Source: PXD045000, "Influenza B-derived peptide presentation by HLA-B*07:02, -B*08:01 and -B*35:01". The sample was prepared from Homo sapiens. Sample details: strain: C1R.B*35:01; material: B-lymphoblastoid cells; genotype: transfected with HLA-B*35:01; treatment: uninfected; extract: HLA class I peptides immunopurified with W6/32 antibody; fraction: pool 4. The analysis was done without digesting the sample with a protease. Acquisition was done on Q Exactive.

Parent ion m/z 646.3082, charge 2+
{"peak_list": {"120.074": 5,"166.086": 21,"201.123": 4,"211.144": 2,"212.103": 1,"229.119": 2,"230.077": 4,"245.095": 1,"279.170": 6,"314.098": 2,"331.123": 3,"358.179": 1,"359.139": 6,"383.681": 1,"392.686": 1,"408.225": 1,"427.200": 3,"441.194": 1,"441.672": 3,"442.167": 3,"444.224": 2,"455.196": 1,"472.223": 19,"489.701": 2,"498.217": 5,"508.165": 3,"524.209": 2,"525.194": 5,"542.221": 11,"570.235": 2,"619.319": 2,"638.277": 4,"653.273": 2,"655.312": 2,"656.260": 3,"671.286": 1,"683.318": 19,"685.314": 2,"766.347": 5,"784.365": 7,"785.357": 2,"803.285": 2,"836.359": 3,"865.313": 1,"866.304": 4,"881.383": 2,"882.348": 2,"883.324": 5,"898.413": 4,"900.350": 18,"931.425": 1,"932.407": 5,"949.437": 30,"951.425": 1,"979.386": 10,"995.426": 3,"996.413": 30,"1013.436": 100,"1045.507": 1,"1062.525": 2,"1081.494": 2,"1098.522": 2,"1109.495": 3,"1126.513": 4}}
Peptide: IPM[+15.9949]NPNTNDLF 95%
Mods: oxidation on M3
Chemical formula: C56H86N14O19S
Calculated monoisotopic mass: 1290.5914 Da
Cleavages seen: 8 of 10
From protein: Plastin-2 (LCP1, P13796)
Protein's organism: Homo sapiens
Order taken from the database: I1-P2, P5-N6
Peak labels:
  166.086 y1+ +F
  279.170 y2+ +L
  211.144 b2+ +IP
  358.179 b3+ +M[+15.9949]
  472.223 b4+ +N
  683.318 b6+ +PN
  784.365 b7+ +T
  898.413 b8+ +N
  1013.436 b9+ +D
  1126.513 b10+ +L
  408.225 b4-CH4SO+
  455.196 b4-NH3+
  619.319 b6-CH4SO+
  881.383 b8-NH3+
  949.437 b9-CH4SO+
  995.426 b9-H2O+
  996.413 b9-NH3+
  1062.525 b10-CH4SO+
  1109.495 b10-NH3+
  444.224 a4+
  1098.522 a10+
  201.123 int. DL-CO
  212.103 int. NP
  229.119 int. DL
  230.077 int. ND
  245.095 int. PM[+15.9949]
  331.123 int. TND
  359.139 int. PM[+15.9949]N
  542.221 int. PNTND
  570.235 int. PM[+15.9949]NPN
  671.286 int. PM[+15.9949]NPNT